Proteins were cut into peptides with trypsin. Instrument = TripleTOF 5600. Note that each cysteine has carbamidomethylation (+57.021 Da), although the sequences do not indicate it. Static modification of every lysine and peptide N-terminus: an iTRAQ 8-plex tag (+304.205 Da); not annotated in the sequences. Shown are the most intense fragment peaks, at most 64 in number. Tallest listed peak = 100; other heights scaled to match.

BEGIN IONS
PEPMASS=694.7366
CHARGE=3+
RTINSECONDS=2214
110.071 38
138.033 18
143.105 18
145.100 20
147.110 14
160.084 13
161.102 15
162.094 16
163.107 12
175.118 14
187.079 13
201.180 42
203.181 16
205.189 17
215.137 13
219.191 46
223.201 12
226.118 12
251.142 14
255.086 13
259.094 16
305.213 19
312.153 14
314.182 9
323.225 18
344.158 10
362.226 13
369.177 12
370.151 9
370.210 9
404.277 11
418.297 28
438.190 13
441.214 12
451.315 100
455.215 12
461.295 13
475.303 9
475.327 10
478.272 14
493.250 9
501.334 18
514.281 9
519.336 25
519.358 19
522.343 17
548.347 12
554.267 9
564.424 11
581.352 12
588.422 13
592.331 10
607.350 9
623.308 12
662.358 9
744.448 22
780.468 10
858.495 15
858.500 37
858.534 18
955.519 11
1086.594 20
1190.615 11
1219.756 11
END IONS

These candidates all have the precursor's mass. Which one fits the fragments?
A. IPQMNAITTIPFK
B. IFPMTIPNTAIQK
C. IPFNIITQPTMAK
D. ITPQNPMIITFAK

D
Matching b and y ions: 2 for A, 2 for B, 2 for C and 6 for D.

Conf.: 99%
Annotated peaks: 451.315 -> y1, 418.297 -> b1, 519.336 -> b2, 744.448 -> b4, 858.500 -> b5, 1086.594 -> b7, 501.334 -> b2-H2O, 305.213 -> intact tag